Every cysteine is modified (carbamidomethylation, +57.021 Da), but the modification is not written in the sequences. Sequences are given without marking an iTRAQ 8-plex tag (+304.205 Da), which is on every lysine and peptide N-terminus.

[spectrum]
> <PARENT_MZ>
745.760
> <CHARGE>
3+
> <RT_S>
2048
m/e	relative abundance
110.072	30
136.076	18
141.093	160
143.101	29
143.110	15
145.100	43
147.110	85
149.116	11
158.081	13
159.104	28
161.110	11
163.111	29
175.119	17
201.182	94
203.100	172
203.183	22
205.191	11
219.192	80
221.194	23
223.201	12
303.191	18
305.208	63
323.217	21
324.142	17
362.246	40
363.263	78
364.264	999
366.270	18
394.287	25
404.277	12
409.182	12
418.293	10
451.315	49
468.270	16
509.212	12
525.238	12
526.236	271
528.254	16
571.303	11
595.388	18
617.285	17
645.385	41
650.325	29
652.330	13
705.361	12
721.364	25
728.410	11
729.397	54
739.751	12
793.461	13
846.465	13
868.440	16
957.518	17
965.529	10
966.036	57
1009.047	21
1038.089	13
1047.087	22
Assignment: TEDAFQELNKK
How sure: 0.90
Formula: C78[13C]21H163N24[15N]3O30
Theoretical neutral mass: 2234.2675 Da
Bond coverage: 4 of 10
Protein: Programmed cell death protein 10 (C7M84_008339, A0A3R7MZ96)
Species: Penaeus vannamei
Order taken from the database: T1-D3, Q6-K10
Peak annotations:
451.315  y1+
650.325  b3+
721.364  b4+
868.440  b5+
739.751  precursor-H2O+++

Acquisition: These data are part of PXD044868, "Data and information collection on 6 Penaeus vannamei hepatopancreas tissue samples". Sample organism: Penaeus vannamei. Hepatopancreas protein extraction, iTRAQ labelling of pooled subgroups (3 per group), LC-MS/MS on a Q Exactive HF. Recorded for this sample: material: hepatopancreas; treatment: white spot syndrome virus infection; time: 12 h post infection. Proteins were subjected to digestion with trypsin. Instrument of acquisition: Q Exactive HF.